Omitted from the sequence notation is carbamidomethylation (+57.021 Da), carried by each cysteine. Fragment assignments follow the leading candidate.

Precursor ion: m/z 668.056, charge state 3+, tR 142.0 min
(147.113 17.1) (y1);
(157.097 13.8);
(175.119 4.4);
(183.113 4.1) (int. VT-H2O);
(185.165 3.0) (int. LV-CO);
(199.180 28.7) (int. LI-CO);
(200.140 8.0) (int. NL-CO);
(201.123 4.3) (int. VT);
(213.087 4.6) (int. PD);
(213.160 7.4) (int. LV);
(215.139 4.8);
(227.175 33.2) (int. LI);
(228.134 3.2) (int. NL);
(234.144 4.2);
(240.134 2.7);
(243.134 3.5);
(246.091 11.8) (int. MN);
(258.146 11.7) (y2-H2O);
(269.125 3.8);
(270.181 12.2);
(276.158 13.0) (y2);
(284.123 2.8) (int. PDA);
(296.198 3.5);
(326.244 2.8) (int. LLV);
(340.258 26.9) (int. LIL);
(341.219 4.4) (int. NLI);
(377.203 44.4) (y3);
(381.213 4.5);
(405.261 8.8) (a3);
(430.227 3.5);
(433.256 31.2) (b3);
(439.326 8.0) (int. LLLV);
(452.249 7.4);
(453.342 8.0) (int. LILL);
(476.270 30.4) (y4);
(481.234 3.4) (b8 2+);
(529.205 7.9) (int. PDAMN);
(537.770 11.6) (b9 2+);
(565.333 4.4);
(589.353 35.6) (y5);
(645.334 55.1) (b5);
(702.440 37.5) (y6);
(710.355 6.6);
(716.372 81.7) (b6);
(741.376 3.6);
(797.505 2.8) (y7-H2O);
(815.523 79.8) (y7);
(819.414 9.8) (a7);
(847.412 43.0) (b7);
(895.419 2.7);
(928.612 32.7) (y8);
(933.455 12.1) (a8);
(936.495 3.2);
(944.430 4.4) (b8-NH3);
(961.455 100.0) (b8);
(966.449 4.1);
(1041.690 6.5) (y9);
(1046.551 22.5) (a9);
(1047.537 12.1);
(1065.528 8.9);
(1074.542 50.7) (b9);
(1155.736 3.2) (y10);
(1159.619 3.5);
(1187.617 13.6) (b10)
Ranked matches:
1) RYIPDAMNLILLLVTEK [very high, 99%]
Mods: none
Theoretical neutral mass: 2001.1333 Da
Share of listed intensity explained: 89%
Bonds covered: 13 of 16
From protein: Leucine-rich PPR motif-containing protein, mitochondrial (LRPPRC, P42704)
Residues: 333-349
Taxon: Homo sapiens
Measured neutral mass: 2001.146 Da
Residues the ladder does not order: R1-I3, P4-D5

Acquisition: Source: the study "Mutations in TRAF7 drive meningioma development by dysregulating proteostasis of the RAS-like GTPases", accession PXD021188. The biological source of the sample is Homo sapiens. Sample details: material: primary meningeal cells; extract: tryptic digest, total proteome. Protease: trypsin. Spectrometer: Q Exactive HF.